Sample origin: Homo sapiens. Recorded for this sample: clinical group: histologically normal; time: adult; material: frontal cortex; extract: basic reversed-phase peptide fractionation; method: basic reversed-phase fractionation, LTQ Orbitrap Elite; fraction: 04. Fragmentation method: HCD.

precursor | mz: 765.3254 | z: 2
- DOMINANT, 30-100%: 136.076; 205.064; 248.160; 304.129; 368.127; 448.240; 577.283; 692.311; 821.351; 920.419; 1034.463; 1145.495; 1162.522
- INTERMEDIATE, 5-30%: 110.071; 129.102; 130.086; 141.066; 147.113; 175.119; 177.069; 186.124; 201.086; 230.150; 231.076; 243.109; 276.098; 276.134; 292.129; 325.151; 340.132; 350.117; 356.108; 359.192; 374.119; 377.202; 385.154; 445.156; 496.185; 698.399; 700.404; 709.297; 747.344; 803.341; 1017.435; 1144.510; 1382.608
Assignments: 147.113 y1 +K, 248.160 y2 +T, 377.202 y3 +E, 448.240 y4 +A, 577.283 y5 +E, 692.311 y6 +D, 821.351 y7 +E, 920.419 y8 +V, 1034.463 y9 +N, 1162.522 y10 +Q, 1382.608 y12 +GY, 205.064 b2 +M[+15.9949]G, 368.127 b3 +Y, 496.185 b4 +Q, 709.297 b6 +NV, 129.102 y1-H2O, 130.086 y1-NH3, 230.150 y2-H2O, 359.192 y3-H2O, 803.341 y7-H2O, 1017.435 y9-NH3, 1144.510 y10-H2O, 1145.495 y10-NH3, 141.066 b2-CH4SO, 304.129 b3-CH4SO, 350.117 b3-H2O, 177.069 a2, 340.132 a3, 201.086 internal EA, 243.109 internal QN, 292.129 internal YQ, 356.108 internal EDE-H2O, 374.119 internal EDE, 445.156 internal EDEA, 136.076 imm Y
Rank 1: M[+15.9949]GYQNVEDEAETK
Conf.: confident
Could also be: none
Modifications: oxidation on M1; Formula: C62H96N16O27S; Matched intensity: 88%; Bond coverage: 12 of 12; Protein match: Paralemmin-1 (PALM, O75781); Residues: 303-315; Taxon: Homo sapiens; Observed mass: 1528.636 Da; Residues the ladder does not order: none